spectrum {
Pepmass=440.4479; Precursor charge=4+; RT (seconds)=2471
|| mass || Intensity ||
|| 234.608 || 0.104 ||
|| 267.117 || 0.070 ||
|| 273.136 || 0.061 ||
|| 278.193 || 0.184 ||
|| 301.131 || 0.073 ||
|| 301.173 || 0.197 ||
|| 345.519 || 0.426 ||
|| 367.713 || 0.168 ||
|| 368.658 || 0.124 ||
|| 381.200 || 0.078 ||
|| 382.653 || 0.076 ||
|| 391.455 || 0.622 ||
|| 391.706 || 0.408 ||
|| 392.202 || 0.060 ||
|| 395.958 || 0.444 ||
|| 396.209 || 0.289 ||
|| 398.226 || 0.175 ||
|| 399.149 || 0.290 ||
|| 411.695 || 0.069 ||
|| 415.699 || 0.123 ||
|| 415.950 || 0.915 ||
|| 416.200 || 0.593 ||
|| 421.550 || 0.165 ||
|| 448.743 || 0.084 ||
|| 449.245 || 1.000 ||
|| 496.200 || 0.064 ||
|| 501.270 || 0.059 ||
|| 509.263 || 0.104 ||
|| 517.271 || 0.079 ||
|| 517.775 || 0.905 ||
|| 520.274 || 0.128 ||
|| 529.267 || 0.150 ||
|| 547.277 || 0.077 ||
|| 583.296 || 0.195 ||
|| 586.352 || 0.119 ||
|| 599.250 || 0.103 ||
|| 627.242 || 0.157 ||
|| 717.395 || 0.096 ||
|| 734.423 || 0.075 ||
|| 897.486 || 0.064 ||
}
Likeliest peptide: S(+79.97)R(+6.02)S(+79.97)PMHYMYR(+6.02)PR(+6.02) (90%)
Modifications: phosphorylation on S1, a heavy SILAC label on R2, phosphorylation on S3, a heavy SILAC label on R10 and a heavy SILAC label on R12; Calculated monoisotopic mass: 1757.7431 Da; Error: +11.0 ppm; Bonds covered: 6 of 11; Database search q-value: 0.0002; Protein: Zinc finger protein 638 (ZNF638, Q14966); Protein positions: 508-519
Fragment ions: 278.193 -> y2, 734.423 -> y5, 367.713 -> y5++, 897.486 -> y6, 449.245 -> y6++, 517.775 -> y7++, 345.519 -> y7+++, 583.296 -> y8++, 421.550 -> y9+++, 586.352 -> y4-NH3, 717.395 -> y5-NH3, 509.263 -> y7-NH3++, 399.149 -> b3-H3PO4, 496.200 -> b4-H3PO4, 627.242 -> b5-H3PO4, 382.653 -> b6-H3PO4++, 415.950 -> precursor-H3PO4++++, 273.136 -> internal-HY-CO, 301.131 -> internal-HY, 416.200 -> precursor-H3PO4++++ iso1

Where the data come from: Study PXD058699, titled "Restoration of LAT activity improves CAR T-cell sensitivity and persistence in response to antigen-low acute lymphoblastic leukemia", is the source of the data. The sample derives from Homo sapiens. Conditions of this sample: strain: Jurkat (CD22BBz CAR clone) co-incubated with NALM6; material: cells; time: 15 min co-incubation; extract: phosphopeptides (TiO2 and Fe-NTA enrichment); fraction: high pH fraction 6. The peptides come from proteins digested with trypsin. Fragment spectra were generated by HCD and measured on Q Exactive HF-X.